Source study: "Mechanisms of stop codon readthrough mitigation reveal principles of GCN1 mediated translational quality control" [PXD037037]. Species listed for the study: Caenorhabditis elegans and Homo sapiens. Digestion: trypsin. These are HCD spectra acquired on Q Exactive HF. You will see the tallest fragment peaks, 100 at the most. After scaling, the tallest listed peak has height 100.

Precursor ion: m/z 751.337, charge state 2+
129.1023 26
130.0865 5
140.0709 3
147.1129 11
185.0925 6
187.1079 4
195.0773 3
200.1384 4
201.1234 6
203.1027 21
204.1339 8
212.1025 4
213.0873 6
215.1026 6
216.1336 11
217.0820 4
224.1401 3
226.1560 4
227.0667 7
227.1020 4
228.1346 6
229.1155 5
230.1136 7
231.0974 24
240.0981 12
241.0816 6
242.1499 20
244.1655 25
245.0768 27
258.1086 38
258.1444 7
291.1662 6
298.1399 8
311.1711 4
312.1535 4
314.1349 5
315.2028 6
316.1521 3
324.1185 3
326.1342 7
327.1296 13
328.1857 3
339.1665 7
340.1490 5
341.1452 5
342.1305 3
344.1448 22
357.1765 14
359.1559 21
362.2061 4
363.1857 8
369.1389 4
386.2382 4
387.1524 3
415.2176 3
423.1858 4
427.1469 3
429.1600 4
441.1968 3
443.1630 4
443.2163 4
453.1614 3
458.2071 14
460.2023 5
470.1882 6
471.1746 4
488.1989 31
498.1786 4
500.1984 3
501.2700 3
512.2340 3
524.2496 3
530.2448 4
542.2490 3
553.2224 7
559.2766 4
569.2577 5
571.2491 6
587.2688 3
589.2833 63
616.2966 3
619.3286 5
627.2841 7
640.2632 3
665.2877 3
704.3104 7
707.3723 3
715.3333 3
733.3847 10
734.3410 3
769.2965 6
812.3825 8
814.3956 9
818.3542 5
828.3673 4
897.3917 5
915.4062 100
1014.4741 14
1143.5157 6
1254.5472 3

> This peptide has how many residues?
Length: 13 residues.

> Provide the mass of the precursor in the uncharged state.
(m/z − 1.00728) × 2 = 1500.659 Da.

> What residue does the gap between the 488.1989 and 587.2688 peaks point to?
Spacing 99.0699 -> valine (V), residue mass 99.0684.

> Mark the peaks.
mz,ion
129.10,y1-H2O
130.09,y1-NH3
147.11,y1
203.10,a2
212.10,internal PN
213.09,b2-H2O
217.08,internal ES
227.10,internal PE
230.11,internal EQ-CO
231.10,b2
240.10,internal EQ-H2O
258.11,internal EQ
258.14,y2-H2O
311.17,internal VPN
314.13,internal PES
327.13,internal PND
339.17,internal QEV-H2O
341.15,b3-H2O
342.13,b3-NH3
344.14,y6-NH3 2+
357.18,internal QEV
359.16,b3
363.19,y3
369.14,internal EQE-H2O
387.15,internal EQE
429.16,internal DPES
458.21,y8 2+
460.20,a4
470.19,b4-H2O
471.17,b4-NH3
488.20,b4
553.22,internal PNDPE
559.28,a5
569.26,b5-H2O
587.27,b5
589.28,y5
627.28,y11-H2O 2+
704.31,y6
818.35,y7
897.39,y8-H2O
915.41,y8
1014.47,y9
1143.52,y10
1254.55,y11-NH3

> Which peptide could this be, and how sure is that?
TEQEVPNDPESEK, probability 99%

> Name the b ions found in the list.
b2, b3, b4 and b5.

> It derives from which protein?
RRM domain-containing protein (hrpu-2, G4SPY0, Caenorhabditis elegans), residues 11 to 23.